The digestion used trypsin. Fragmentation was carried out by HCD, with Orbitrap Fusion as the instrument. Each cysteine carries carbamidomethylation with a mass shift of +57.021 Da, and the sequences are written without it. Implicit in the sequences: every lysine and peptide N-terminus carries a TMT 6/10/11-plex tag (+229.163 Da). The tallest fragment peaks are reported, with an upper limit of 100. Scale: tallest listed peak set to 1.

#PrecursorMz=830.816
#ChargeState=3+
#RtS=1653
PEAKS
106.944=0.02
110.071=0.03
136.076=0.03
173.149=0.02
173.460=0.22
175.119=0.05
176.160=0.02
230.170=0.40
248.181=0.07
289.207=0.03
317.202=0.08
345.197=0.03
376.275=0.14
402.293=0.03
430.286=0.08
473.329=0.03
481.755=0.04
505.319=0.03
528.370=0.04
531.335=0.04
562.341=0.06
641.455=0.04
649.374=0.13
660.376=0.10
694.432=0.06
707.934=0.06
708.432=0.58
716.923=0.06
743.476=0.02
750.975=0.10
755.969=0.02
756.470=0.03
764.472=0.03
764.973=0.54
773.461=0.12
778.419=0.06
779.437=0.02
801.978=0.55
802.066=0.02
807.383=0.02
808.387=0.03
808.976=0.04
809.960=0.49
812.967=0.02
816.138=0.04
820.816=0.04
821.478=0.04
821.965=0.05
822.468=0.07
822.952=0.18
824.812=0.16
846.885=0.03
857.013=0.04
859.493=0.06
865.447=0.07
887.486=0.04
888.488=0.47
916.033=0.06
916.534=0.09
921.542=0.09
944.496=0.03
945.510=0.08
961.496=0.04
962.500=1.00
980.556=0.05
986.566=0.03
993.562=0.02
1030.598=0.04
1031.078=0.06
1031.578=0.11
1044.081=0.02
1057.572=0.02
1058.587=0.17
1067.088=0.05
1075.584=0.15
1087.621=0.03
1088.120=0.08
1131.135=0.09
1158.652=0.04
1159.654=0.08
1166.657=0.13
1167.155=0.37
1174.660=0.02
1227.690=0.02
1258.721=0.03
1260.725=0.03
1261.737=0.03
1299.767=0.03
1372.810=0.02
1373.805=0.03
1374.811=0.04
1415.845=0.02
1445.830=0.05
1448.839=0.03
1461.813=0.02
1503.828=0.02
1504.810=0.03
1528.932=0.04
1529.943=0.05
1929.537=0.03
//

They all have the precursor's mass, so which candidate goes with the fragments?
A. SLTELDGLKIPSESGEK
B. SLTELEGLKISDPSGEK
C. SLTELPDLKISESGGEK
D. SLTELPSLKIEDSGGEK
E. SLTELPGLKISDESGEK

Answer A: SLTELDGLKIPSESGEK.

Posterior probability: 99%
Matched peaks: 376.275 is y1, 505.319 is y2, 562.341 is y3, 649.374 is y4, 778.419 is y5, 865.447 is y6, 962.500 is y7, 481.755 is y7^2, 1075.584 is y8, 716.923 is y9^2, 801.978 is y11^2, 859.493 is y12^2, 916.033 is y13^2, 980.556 is y14^2, 1031.078 is y15^2, 1087.621 is y16^2, 317.202 is b1, 430.286 is b2, 531.335 is b3, 660.376 is b4, 773.461 is b5, 888.488 is b6, 945.510 is b7, 1058.587 is b8, 1415.845 is b9, 708.432 is b9^2, 1528.932 is b10, 764.973 is b10^2, 857.013 is b12^2, 921.542 is b13^2, 993.562 is b15^2, 944.496 is y7-H2O, 1057.572 is y8-H2O, 755.969 is b10-H2O^2, 289.207 is a1, 402.293 is a2, 1030.598 is a8, 824.812 is precursor-H2O^3, 528.370 is int(GLK), 641.455 is int(GLKI), 230.170 is tag ion, 756.470 is b10-H2O^2 iso1, 916.534 is y13^2 iso1, 1031.578 is y15^2 iso1, 1529.943 is b10 iso1